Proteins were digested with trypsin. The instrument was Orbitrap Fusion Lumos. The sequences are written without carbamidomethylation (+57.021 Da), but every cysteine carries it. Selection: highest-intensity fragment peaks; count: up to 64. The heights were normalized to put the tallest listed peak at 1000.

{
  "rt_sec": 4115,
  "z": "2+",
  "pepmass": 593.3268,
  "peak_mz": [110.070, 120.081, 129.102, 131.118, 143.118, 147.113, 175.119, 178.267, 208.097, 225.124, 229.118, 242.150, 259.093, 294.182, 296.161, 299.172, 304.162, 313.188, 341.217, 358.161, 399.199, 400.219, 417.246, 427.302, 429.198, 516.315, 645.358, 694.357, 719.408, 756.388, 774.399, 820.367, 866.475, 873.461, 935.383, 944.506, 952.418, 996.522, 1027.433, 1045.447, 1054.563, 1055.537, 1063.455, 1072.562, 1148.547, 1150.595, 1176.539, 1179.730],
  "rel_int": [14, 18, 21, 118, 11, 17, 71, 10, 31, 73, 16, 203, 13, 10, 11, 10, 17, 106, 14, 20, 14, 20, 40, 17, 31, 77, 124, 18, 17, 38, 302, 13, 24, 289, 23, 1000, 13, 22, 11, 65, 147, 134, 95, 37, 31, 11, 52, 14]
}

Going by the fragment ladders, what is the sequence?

At charge 2+, a precursor m/z of 593.3268 gives a neutral mass of 1184.639 Da.

We read the y series from the C-terminus, starting from water plus a proton (19.018):
y1 175.119: +156.101 = R
y2 304.162: +129.043 = E
y3 417.246: +113.084 = L/I
y4 516.315: +99.069 = V
y5 645.358: +129.043 = E
y6 774.399: +129.041 = E
y7 873.461: +99.062 = V
y8 944.506: +71.045 = A
y9 1072.562: +128.056 = Q
Mass difference, last y ion to MH+: 113.08 = L/I

b-ion series, N-terminus onward, starting at 1.007 (a proton):
b2 242.150: +241.143 = a mass that would fit L/I + Q
b3 313.188: +71.038 = A

The matched peptide is LQAVEEVLER, calculated mass 1184.640 Da. Caveat: nothing in these steps tells L from I.

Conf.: very strong
Peak identities: y1 = 175.119, y2 = 304.162, y3 = 417.246, y4 = 516.315, y5 = 645.358, y6 = 774.399, y7 = 873.461, y8 = 944.506, y9 = 1072.562, b2 = 242.150, b3 = 313.188, y3-NH3 = 400.219, y6-H2O = 756.388, y9-H2O = 1054.563, y9-NH3 = 1055.537, b2-NH3 = 225.124, b3-NH3 = 296.161, internal-VE = 229.118, internal-EE = 259.093, internal-QAV = 299.172, internal-VEE = 358.161, internal-AVEE = 429.198